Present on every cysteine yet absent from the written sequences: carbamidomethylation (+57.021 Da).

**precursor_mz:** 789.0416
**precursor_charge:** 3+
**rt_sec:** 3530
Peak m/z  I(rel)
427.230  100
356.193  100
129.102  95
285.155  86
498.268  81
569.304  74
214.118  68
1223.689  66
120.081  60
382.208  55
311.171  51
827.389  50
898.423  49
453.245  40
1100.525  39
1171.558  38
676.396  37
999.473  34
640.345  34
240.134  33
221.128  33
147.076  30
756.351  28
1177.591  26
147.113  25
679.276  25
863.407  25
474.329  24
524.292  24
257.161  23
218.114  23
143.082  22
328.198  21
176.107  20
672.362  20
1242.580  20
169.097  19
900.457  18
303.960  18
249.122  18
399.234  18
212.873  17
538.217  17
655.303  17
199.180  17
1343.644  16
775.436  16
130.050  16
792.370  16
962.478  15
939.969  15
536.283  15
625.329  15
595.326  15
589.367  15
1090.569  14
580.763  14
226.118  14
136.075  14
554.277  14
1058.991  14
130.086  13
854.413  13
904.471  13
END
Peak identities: 120.08 is imm. F; 129.10 is y1-H2O; 130.09 is y1-NH3; 147.11 is y1; 221.13 is a2; 249.12 is b2; 474.33 is y4; 538.22 is b9^2; 589.37 is y5; 775.44 is y6; 904.47 is y7; 1058.99 is y17^2; 1090.57 is y8; 1100.53 is y18-H2O^2; 1177.59 is y9
Leading candidate: FTDDDKTDHLSWEWN[+0.9840]LTIK - confident
Chemical formula: C107H153N25O36; Calculated monoisotopic mass: 2364.0910 Da; Intensity explained: 21%; Backbone bonds with an ion: 9 of 18; Source protein: Rho GDP-dissociation inhibitor 1 (ARHGDIA, P52565); Residues: 181-199; Species: Homo sapiens; Precursor neutral mass: 2364.103 Da; Order taken from the database: F1-T2, D3-H9, L16-I18

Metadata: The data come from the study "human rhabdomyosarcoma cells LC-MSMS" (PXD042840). Organism: Homo sapiens. Sample details: strain: RD cell line; EV-A71 strain H; material: cells; medium: DMEM with 2% FBS; treatment: EV-A71 infection + vehicle (PBS); dose: MOI 0.01; time: 24 h. Enzymatic digestion was performed using trypsin. Mass spectrometer Q Exactive HF, fragmentation HCD.